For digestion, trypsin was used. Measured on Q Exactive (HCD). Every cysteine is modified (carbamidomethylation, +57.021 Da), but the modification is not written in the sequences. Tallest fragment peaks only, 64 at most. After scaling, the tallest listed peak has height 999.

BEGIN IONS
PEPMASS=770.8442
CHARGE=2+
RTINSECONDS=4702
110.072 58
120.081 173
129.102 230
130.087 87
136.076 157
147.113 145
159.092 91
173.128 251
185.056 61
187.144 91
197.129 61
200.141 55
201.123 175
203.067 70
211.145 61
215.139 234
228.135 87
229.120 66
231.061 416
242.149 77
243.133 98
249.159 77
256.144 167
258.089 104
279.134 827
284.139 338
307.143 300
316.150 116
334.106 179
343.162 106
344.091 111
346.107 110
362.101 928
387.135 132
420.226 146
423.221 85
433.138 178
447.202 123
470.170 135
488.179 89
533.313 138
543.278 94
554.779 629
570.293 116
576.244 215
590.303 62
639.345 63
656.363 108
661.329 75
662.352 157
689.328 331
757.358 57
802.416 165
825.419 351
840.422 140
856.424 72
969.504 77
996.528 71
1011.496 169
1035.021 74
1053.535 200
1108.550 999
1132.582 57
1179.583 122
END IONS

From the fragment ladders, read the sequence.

Precursor: m/z 770.8442; charge: 2+; neutral mass: 1539.674 Da.

y ions in order from the C-terminus, measured from water plus a proton (19.018):
y1 147.113: +128.095 = K
y2 307.143: +160.030 = C(+57.02)
y3 420.226: +113.083 = L/I
y4 533.313: +113.087 = L/I
y5 662.352: +129.039 = E
y6 825.419: +163.067 = Y
y7 1011.496: +186.077 = W
y8 1108.550: +97.054 = P
y9 1179.583: +71.033 = A
Spacing between the final y ion and MH+: 361.10 = a stretch of undetermined residues

b series, read from the N-terminus, beginning at a proton (1.007):
b2 231.061: +230.054 = possibly D + D
b3 362.101: +131.040 = M
b4 433.138: +71.037 = A

What the steps support is [230.054 Da]MAPWYELLCK; they leave the rest open. Leu and Ile weigh the same, so both are written L.

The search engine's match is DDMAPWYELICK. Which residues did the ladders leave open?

Gap 230.054 -> DD (230.054)
Whole peptide: calculated 1539.674 Da, measured 1539.674.

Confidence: 0.99
Identified fragments:
129.102  y1-18
130.087  y1-17
136.076  imm. Y
147.113  y1
159.092  imm. W
203.067  a2
215.139  int EL-28
231.061  b2
243.133  int EL
256.144  int PW-28
284.139  int PW
307.143  y2
334.106  a3
344.091  b3-18
362.101  b3
420.226  y3
433.138  b4
447.202  int PWY
533.313  y4
554.779  y8^2+
576.244  int PWYE
590.303  y9^2+
662.352  y5
689.328  int PWYEL
802.416  int PWYELI
825.419  y6
1011.496  y7
1108.550  y8
1179.583  y9